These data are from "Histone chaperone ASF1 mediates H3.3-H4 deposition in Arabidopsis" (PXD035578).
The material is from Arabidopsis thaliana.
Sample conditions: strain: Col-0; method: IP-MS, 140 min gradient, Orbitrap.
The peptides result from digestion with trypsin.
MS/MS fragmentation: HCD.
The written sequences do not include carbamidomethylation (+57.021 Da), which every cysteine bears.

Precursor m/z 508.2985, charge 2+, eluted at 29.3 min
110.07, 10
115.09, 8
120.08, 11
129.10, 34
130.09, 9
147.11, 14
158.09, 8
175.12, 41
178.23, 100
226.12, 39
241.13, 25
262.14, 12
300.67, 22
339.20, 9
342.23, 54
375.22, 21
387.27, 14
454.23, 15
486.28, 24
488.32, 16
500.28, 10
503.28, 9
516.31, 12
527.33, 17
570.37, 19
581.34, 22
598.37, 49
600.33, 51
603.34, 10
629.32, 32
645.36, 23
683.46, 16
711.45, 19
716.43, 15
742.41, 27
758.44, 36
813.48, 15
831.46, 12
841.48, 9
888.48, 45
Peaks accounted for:
ion	m/z
y1-NH3	158.09
y1	175.12
b2-NH3	241.13
y3	387.27
b4	500.28
y4	516.31
b5	629.32
y5	645.36
b6	742.41
y6	758.44
a7	813.48
b7	841.48
Peptide matches:
1) TRIEEIVR | confident, 99%
PTMs: none
Formula: C43H78N14O14
Precursor mass error: +0.2 ppm
Share of listed intensity explained: 27%
Backbone bonds with an ion: 6 of 7
Neutral mass: 1014.582 Da
Stretches of unproven order: T1-R2